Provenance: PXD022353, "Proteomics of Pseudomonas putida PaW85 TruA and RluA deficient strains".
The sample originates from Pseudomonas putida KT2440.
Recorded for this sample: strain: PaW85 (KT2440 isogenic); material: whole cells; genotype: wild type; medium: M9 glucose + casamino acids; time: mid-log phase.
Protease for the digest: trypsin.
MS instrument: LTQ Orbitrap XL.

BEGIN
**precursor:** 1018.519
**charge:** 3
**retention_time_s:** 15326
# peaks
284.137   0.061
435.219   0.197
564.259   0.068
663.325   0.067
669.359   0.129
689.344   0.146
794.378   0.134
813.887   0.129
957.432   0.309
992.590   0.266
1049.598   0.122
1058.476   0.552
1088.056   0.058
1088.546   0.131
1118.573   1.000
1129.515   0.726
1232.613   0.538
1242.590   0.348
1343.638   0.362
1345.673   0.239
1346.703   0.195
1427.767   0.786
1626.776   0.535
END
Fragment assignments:
mz,ion
435.219,y5
564.259,y6
663.325,y7
794.378,y8
957.432,y9
1058.476,y10
1129.515,y11
1242.590,y12
1343.638,y13
1626.776,y15
813.887,y15++
669.359,b6
992.590,b9
1049.598,b10
1427.767,b14
284.137,int. PW
Top hit: ELNGRVPLIGFSGSPWTLATYMVEGGSSK - highly likely
Mods: none; Formula: C137H213N35O42S; Bond coverage: 13 of 28; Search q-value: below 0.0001; Source protein: Uroporphyrinogen decarboxylase (hemE, Q88CV6); Residues: 134-162